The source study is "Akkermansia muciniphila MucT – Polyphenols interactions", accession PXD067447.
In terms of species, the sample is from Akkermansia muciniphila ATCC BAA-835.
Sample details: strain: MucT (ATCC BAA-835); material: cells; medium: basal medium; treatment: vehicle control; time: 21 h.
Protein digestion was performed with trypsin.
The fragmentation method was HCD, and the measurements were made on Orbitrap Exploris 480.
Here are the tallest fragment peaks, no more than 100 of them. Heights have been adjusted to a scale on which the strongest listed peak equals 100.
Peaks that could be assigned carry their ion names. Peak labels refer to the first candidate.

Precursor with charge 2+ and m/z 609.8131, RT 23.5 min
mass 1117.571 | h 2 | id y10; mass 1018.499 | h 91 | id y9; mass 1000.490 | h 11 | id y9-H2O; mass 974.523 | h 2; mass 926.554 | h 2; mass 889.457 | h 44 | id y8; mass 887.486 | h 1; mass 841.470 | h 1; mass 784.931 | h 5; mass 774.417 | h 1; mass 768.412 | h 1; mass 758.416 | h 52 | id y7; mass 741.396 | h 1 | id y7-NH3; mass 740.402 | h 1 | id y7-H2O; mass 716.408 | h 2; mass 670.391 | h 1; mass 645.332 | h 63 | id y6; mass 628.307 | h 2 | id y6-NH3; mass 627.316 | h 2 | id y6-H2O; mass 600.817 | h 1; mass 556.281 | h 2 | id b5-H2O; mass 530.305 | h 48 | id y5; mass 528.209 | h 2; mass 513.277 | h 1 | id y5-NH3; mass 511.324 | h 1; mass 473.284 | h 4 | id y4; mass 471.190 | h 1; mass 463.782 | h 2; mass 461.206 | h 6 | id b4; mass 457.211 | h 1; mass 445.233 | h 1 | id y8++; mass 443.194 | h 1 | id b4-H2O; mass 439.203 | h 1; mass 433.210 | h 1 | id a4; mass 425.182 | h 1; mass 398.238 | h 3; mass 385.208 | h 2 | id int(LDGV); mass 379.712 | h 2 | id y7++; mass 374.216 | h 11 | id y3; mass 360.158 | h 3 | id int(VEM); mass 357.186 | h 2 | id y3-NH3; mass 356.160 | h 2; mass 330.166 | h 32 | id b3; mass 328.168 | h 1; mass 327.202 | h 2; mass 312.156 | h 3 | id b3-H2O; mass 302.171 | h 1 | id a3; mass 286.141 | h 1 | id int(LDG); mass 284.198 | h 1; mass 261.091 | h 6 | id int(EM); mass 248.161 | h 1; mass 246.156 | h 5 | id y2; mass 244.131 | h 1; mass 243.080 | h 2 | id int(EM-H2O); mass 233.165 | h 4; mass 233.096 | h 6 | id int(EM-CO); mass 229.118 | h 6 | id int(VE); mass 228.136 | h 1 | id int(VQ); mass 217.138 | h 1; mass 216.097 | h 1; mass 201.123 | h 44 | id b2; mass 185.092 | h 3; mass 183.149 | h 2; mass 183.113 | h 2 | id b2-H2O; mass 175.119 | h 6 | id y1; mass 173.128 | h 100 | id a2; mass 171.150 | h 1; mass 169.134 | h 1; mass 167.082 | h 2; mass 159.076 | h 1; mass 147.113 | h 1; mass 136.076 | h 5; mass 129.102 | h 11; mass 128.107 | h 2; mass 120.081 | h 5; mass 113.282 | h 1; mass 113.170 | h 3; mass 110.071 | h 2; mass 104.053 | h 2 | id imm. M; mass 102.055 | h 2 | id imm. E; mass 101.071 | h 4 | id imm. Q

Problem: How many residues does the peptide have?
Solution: Its length is 11 residues.

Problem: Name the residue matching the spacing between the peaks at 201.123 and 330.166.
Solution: Observed difference: 129.043. Matching residue: glutamate (E). Residue mass: 129.043.

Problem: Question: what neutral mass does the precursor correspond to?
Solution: It comes to 1217.612 Da, via (m/z − 1.00728) × 2.

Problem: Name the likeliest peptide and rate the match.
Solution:
  TVEMLDGVQAR, probability 99%

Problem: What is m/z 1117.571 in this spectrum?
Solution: m/z 1117.571 corresponds to y10, i.e. the last 10 residues (VEMLDGVQAR), charge 1+.

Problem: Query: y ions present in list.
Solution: y1, y2, y3, y4, y5, y6, y7, y8, y9 and y10.

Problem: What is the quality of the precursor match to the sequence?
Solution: The deviation from the calculated m/z of 609.8110 is +3.5 ppm.

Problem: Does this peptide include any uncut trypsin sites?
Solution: Zero missed sites.